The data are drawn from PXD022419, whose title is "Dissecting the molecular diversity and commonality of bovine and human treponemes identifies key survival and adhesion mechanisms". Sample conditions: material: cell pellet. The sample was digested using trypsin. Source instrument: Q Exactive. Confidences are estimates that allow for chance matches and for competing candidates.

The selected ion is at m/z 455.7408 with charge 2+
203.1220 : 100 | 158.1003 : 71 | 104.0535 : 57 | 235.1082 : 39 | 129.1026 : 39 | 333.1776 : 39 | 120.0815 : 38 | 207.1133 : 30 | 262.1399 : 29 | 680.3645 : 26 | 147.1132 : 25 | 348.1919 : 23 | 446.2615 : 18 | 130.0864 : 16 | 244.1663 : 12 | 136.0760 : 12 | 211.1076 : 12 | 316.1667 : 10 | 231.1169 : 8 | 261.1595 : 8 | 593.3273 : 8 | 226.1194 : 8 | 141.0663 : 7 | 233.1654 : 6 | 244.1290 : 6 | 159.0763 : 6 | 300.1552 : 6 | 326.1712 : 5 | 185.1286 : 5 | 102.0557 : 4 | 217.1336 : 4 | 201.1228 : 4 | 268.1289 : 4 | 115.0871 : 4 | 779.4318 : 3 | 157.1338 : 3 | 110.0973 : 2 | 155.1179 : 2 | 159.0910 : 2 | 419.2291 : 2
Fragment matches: 147.1132 = y1; 262.1399 = y2; 333.1776 = y3; 446.2615 = y4; 593.3273 = y5; 680.3645 = y6; 779.4318 = y7; 231.1169 = b2; 129.1026 = y1-H2O; 130.0864 = y1-NH3; 244.1290 = y2-H2O; 203.1220 = a2; 157.1338 = LA-CO internal; 185.1286 = LA internal; 207.1133 = SF-CO internal; 233.1654 = FL-CO internal; 235.1082 = SF internal; 261.1595 = FL internal; 300.1552 = LAD internal; 348.1919 = SFL internal; 419.2291 = SFLA internal; 104.0535 = immonium M; 120.0815 = immonium F
Candidates, best first: {"MVSFLADK": 0.99}
Precursor error: +4.5 ppm
Protein match: ABC transporter ATP-binding protein (FUT82_10525, A0A0B7GYV7)
Location: 75-82
Order not shown by the fragments: none